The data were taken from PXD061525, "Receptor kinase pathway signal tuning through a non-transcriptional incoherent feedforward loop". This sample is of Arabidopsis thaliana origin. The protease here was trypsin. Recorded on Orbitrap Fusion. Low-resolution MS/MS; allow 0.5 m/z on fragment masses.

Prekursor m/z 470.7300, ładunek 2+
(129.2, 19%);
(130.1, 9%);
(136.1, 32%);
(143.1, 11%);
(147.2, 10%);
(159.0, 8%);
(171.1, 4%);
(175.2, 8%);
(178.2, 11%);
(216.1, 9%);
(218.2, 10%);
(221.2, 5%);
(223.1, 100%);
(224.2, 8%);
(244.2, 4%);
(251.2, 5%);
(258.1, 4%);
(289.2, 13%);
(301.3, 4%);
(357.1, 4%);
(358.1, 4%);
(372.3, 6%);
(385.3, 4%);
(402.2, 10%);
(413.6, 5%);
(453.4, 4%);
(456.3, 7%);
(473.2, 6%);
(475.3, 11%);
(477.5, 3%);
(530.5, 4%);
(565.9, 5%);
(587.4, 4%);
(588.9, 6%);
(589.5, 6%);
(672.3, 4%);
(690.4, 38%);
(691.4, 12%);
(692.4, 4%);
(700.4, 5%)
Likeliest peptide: SYTNWAAK (confidence 99%)
Formula: C43H61N11O13 | Theoretical neutral mass: 939.4450 Da | Error: +0.4 ppm | Matched intensity: 59% | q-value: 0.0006
Ions assigned:
(129.2, 19%) [y1-H2O];
(130.1, 9%) [unassigned];
(136.1, 32%) [imm Y];
(143.1, 11%) [unassigned];
(147.2, 10%) [y1];
(159.0, 8%) [unassigned];
(171.1, 4%) [unassigned];
(175.2, 8%) [unassigned];
(178.2, 11%) [unassigned];
(216.1, 9%) [unassigned];
(218.2, 10%) [y2];
(221.2, 5%) [unassigned];
(223.1, 100%) [a2];
(224.2, 8%) [unassigned];
(244.2, 4%) [unassigned];
(251.2, 5%) [b2];
(258.1, 4%) [unassigned];
(289.2, 13%) [y3];
(301.3, 4%) [unassigned];
(357.1, 4%) [unassigned];
(358.1, 4%) [unassigned];
(372.3, 6%) [unassigned];
(385.3, 4%) [unassigned];
(402.2, 10%) [unassigned];
(413.6, 5%) [unassigned];
(453.4, 4%) [unassigned];
(456.3, 7%) [unassigned];
(473.2, 6%) [unassigned];
(475.3, 11%) [y4];
(477.5, 3%) [unassigned];
(530.5, 4%) [unassigned];
(565.9, 5%) [unassigned];
(587.4, 4%) [unassigned];
(588.9, 6%) [unassigned];
(589.5, 6%) [unassigned];
(672.3, 4%) [unassigned];
(690.4, 38%) [y6];
(691.4, 12%) [y6 isotope];
(692.4, 4%) [unassigned];
(700.4, 5%) [unassigned]